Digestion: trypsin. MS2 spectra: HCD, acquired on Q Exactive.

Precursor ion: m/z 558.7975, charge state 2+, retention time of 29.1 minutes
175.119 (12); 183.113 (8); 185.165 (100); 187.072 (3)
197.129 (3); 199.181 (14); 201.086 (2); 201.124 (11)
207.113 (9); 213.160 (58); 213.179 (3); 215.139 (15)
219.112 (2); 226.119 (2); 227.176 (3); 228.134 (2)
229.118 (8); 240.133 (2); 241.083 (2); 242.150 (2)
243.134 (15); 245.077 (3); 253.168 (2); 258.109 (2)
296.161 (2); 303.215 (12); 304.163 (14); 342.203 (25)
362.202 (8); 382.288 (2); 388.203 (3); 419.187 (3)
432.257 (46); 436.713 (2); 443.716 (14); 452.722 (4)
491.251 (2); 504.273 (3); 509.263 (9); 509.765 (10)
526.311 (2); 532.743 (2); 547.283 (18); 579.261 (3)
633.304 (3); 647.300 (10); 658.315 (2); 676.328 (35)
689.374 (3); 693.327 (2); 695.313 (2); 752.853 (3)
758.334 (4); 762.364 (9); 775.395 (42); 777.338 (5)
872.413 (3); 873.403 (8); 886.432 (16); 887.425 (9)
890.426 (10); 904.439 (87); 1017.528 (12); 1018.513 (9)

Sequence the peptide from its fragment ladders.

The uncharged mass of the precursor at m/z 558.7975 (2+) is 1115.580 Da.

y ions, from the C-terminus, starting at water plus a proton (19.018):
y2 303.215: +284.197 = perhaps K + R (order unknown)
y3 432.257: +129.042 = E
y4 547.283: +115.026 = D
y5 676.328: +129.045 = E
y6 775.395: +99.067 = V
y7 904.439: +129.044 = E
y8 1017.528: +113.089 = L/I
Step from the last y ion to MH+: 99.06 = V

The b-ion series, read from the N-terminus, with a start of 1.007 (one proton):
b2 213.160: +212.153 = perhaps L/I + V (order unknown)
b3 342.203: +129.043 = E

Result: VLEVEDE<284.197>, incomplete where a mass is shown. I and L are not distinguished.

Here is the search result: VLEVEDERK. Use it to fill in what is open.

- RK: calculated 284.196, observed 284.197
Calculated mass 1115.582 Da; observed 1115.580 Da.

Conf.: 99%
Annotation: a(2)+ 185.165, y(7)+ 904.439, b(2)+ 213.160, y(3)+ 432.257, y(6)+ 775.395, y(5)+ 676.328, b(3)+ 342.203, y(4)+ 547.283, y(7)-H2O+ 886.432, internal LE 243.134, internal LE-CO 215.139, y(7)-H2O++ 443.716, y(8)+ 1017.528, y(2)+ 303.215, internal EV-CO 201.124, y(8)++ iso1 509.765, y(8)++ 509.263, internal EV 229.118, y(7)++ 452.722, internal ED 245.077, y(6)++ 388.203, y(5)-H2O+ 658.315